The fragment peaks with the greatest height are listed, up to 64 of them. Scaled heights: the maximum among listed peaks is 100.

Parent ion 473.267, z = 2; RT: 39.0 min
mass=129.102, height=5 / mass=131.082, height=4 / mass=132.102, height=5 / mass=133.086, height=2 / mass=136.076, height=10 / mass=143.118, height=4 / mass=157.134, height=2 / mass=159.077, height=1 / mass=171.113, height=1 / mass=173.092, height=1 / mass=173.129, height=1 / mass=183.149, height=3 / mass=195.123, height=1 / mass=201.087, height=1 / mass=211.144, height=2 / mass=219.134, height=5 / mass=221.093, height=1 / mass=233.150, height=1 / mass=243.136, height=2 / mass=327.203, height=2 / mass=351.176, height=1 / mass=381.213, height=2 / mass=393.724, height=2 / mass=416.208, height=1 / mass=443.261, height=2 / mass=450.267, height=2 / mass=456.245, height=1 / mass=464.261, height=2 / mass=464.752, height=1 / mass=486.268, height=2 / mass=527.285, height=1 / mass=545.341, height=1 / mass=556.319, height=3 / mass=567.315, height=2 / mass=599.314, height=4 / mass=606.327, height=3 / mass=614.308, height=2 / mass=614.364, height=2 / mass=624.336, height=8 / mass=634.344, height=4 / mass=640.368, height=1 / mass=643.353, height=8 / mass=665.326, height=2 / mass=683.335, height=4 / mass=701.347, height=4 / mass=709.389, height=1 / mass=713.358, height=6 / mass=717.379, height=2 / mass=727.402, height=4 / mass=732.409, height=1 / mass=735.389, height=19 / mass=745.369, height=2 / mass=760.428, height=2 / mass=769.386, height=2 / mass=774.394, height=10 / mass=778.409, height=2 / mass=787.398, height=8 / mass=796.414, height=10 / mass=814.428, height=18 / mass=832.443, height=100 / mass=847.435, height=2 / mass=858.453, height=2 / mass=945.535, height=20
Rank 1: LPTKEASSL
Assignment confidence: very strong, 99%
Molecular formula: C41H72N10O15
Matched intensity: 57%
Protein: Zinc finger CCCH domain-containing protein 3 (ZC3H3, Q8IXZ2)
Location: 516-524
Precursor neutral mass: 944.519 Da
Ions assigned:
mass=129.102, height=5 n/a / mass=131.082, height=4 int. AS-CO / mass=132.102, height=5 y(1) / mass=133.086, height=2 n/a / mass=136.076, height=10 n/a / mass=143.118, height=4 n/a / mass=157.134, height=2 n/a / mass=159.077, height=1 int. AS / mass=171.113, height=1 n/a / mass=173.092, height=1 int. EA-CO / mass=173.129, height=1 n/a / mass=183.149, height=3 a(2) / mass=195.123, height=1 n/a / mass=201.087, height=1 int. EA / mass=211.144, height=2 b(2) / mass=219.134, height=5 y(2) / mass=221.093, height=1 n/a / mass=233.150, height=1 n/a / mass=243.136, height=2 n/a / mass=327.203, height=2 int. PTK / mass=351.176, height=1 n/a / mass=381.213, height=2 n/a / mass=393.724, height=2 n/a / mass=416.208, height=1 n/a / mass=443.261, height=2 n/a / mass=450.267, height=2 n/a / mass=456.245, height=1 int. PTKE / mass=464.261, height=2 prec-H2O++ / mass=464.752, height=1 prec-NH3++ / mass=486.268, height=2 n/a / mass=527.285, height=1 int. PTKEA / mass=545.341, height=1 n/a / mass=556.319, height=3 n/a / mass=567.315, height=2 n/a / mass=599.314, height=4 n/a / mass=606.327, height=3 n/a / mass=614.308, height=2 n/a / mass=614.364, height=2 n/a / mass=624.336, height=8 n/a / mass=634.344, height=4 y(6) / mass=640.368, height=1 b(6) / mass=643.353, height=8 n/a / mass=665.326, height=2 n/a / mass=683.335, height=4 n/a / mass=701.347, height=4 n/a / mass=709.389, height=1 b(7)-H2O / mass=713.358, height=6 n/a / mass=717.379, height=2 y(7)-H2O / mass=727.402, height=4 b(7) / mass=732.409, height=1 n/a / mass=735.389, height=19 y(7) / mass=745.369, height=2 n/a / mass=760.428, height=2 n/a / mass=769.386, height=2 n/a / mass=774.394, height=10 n/a / mass=778.409, height=2 n/a / mass=787.398, height=8 n/a / mass=796.414, height=10 b(8)-H2O / mass=814.428, height=18 b(8) / mass=832.443, height=100 y(8) / mass=847.435, height=2 n/a / mass=858.453, height=2 n/a / mass=945.535, height=20 n/a

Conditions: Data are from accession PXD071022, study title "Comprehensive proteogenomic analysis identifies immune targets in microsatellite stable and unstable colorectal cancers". This one is from Homo sapiens. Conditions of this sample: material: primary tumor tissue (large intestine); clinical group: colorectal adenocarcinoma; extract: HLA class I peptides (W6/32 immunoprecipitation). Take into account that no protease digestion was applied to these peptides. The experiment used Orbitrap Ascend as its mass spectrometer.